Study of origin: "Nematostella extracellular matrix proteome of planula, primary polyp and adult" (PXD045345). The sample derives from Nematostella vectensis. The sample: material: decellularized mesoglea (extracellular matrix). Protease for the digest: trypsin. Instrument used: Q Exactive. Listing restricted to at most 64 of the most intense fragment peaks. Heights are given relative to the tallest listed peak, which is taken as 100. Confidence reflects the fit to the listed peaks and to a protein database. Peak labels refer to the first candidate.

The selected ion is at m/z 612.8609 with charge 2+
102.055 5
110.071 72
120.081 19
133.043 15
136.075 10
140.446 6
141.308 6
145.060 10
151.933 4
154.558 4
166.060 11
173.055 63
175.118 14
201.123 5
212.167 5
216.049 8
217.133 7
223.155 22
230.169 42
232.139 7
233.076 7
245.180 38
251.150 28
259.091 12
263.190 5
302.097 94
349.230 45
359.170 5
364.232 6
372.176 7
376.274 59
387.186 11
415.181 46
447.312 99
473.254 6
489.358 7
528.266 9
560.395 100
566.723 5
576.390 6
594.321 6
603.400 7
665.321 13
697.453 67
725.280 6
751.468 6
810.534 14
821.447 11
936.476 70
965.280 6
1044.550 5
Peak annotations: y1 (376.274), y2 (489.358), y3 (560.395), y4 (697.453), y4^2 (349.230), y5 (810.534), b2 (259.091), b4 (415.181), b5 (528.266), b6 (665.321), a1 (102.055), a4 (387.186), immonium H (110.071), tag ion (230.169)
Candidates, best first:
- EEGVLHALK[TMT6plex] 99%
Elemental formula: C52[13C]4H94N13[15N]O16
Mass error: -0.4 ppm
Intensity explained: 44%
Bond coverage: 6 of 8
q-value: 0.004
Stretches of unproven order: G3-V4